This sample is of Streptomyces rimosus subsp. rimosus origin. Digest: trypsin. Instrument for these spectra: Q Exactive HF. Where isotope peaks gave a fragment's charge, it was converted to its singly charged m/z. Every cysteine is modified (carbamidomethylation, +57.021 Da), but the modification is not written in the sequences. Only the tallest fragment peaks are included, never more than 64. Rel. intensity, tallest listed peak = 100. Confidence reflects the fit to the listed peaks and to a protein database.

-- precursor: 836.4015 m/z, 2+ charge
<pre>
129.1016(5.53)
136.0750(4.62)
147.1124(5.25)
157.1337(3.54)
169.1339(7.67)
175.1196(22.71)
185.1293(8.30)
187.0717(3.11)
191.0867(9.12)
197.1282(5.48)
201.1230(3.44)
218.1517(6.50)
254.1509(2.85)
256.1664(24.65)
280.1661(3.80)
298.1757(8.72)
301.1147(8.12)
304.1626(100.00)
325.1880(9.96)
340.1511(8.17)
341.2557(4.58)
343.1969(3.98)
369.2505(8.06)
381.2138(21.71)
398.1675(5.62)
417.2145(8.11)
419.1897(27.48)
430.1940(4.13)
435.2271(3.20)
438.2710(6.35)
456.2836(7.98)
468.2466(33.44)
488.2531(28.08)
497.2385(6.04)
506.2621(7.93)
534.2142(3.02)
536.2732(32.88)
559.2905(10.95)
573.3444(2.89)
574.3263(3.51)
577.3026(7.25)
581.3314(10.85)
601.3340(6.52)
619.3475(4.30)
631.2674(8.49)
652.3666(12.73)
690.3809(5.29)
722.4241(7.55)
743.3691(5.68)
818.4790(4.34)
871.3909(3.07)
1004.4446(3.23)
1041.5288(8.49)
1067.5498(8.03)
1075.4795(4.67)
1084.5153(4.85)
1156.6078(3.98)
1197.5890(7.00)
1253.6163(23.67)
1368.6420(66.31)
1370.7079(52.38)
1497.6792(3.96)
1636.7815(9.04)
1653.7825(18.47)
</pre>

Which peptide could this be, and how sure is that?
GEDGVINVTRPN(+0.98)DER
ID confidence: confident

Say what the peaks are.
y1	175.1196
b2	187.0717
int. VT	201.1230
y2	304.1626
y3	419.1897
y4	534.2142
y5	631.2674
y13(2+)	743.3691
y7-NH3	871.3909
b10	1041.5288
y10-NH3	1197.5890
b12	1253.6163
b13	1368.6420
y12	1370.7079
b14	1497.6792